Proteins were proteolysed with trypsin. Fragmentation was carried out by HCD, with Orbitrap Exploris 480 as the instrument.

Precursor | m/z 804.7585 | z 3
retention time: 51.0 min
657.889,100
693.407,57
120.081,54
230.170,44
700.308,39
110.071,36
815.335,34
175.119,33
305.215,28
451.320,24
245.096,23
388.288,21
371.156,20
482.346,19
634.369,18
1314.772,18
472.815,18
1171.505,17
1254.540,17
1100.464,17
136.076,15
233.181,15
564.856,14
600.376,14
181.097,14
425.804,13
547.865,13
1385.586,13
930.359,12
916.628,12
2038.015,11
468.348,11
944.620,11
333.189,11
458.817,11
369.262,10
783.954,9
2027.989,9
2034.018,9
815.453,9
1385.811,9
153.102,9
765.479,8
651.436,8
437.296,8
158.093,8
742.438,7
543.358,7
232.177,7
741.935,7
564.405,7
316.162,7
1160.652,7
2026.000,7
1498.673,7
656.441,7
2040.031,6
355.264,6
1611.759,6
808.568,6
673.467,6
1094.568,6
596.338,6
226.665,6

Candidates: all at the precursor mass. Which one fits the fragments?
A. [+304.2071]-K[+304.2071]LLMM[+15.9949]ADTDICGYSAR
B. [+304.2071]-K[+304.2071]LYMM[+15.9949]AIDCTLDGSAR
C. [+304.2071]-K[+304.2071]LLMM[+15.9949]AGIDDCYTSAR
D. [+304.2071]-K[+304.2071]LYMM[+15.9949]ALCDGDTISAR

(C)

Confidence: 0.95
Marked peaks: 175.12 -> y1; 333.19 -> y3; 700.31 -> y6; 815.34 -> y7; 930.36 -> y8; 1100.46 -> y10; 1171.51 -> y11; 369.26 -> b1^2; 425.80 -> b2^2; 482.35 -> b3^2; 547.87 -> b4^2; 158.09 -> y1-NH3; 316.16 -> y3-NH3; 1254.54 -> y12-CH4SO; 1385.59 -> y13-CH4SO; 1498.67 -> y14-CH4SO; 1611.76 -> y15-CH4SO; 136.08 -> imm(Y); 305.22 -> intact tag